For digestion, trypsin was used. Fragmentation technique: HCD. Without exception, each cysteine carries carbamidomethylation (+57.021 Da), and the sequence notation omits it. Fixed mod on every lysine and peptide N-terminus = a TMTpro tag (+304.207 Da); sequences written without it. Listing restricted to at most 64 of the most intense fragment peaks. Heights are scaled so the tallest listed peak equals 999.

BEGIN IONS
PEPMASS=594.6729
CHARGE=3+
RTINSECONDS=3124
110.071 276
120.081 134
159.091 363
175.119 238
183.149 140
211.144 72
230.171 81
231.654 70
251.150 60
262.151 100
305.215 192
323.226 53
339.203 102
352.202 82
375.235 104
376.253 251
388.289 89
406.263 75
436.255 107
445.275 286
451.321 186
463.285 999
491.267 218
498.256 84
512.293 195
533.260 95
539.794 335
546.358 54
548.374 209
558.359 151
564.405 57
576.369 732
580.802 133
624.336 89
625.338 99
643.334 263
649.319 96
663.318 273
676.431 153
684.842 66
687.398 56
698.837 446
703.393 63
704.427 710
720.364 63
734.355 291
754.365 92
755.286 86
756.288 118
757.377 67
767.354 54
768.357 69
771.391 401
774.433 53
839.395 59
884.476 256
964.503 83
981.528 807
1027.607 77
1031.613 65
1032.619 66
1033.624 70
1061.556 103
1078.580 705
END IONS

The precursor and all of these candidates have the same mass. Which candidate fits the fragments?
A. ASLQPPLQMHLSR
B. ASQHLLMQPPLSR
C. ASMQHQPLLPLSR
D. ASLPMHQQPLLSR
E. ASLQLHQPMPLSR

Option A, ASLQPPLQMHLSR.

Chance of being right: 0.99
Explained peaks: 110.071 is immonium H | 175.119 is y1 | 183.149 is int(PL-CO) | 211.144 is int(PL) | 251.150 is int(HL) | 262.151 is y2 | 305.215 is tag ion | 339.203 is int(LQP) | 375.235 is y3 | 376.253 is b1 | 436.255 is int(LQPP) | 445.275 is b2-H2O | 463.285 is b2 | 491.267 is y8²⁺ | 512.293 is y4 | 539.794 is y9²⁺ | 548.374 is a3 | 558.359 is b3-H2O | 576.369 is b3 | 643.334 is y5 | 676.431 is a4 | 687.398 is b4-NH3 | 704.427 is b4 | 754.365 is y6-NH3 | 771.391 is y6 | 884.476 is y7 | 964.503 is y8-NH3 | 981.528 is y8 | 1061.556 is y9-NH3 | 1078.580 is y9